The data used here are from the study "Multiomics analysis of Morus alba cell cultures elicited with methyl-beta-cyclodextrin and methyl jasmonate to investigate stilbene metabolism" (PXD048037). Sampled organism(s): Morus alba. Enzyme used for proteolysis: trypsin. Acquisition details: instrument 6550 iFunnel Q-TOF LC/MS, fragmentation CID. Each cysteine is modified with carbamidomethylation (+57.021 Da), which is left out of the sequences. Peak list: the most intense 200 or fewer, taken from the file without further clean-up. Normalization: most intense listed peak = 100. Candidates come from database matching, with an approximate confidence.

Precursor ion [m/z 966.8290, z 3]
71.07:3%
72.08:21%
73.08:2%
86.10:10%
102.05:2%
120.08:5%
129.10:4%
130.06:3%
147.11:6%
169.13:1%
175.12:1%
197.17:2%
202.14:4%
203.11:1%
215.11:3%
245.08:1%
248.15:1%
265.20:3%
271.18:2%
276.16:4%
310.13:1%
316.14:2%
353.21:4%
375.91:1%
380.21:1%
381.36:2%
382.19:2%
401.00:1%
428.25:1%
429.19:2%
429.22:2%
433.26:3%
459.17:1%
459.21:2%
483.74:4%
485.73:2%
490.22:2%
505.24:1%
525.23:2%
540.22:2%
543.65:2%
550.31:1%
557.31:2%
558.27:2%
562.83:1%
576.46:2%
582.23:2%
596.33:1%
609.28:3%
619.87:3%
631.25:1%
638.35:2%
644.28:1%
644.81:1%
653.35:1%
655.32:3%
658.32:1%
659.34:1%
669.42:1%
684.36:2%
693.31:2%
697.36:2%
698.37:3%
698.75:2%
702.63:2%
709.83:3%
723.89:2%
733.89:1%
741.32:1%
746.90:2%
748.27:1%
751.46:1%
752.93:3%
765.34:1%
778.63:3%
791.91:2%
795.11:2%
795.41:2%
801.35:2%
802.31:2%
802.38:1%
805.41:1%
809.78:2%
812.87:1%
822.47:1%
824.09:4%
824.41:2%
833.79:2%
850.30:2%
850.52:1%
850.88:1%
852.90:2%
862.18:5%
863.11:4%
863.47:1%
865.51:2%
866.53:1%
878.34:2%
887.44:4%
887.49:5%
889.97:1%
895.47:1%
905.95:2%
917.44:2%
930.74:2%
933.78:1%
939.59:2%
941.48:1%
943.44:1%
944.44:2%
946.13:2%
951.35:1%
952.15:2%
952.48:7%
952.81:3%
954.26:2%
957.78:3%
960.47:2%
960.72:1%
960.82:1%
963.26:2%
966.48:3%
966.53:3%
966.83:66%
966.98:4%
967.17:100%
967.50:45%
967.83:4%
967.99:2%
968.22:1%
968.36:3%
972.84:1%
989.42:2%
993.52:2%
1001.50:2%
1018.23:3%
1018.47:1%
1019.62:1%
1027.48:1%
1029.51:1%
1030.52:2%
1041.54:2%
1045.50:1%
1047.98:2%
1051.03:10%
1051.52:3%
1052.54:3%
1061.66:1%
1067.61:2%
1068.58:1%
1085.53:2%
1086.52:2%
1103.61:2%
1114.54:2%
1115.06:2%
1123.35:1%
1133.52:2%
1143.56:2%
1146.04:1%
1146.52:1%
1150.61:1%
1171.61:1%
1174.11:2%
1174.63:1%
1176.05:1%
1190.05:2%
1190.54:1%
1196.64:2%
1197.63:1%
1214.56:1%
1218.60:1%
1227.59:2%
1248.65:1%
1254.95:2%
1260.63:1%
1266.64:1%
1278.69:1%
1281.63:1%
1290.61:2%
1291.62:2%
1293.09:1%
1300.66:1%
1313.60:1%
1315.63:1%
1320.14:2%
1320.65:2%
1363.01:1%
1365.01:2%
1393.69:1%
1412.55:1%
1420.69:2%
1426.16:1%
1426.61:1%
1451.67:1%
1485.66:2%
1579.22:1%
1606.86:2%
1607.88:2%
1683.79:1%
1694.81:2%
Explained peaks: no assignments
Candidate sequences: unknown
Neutral mass: 2897.465 Da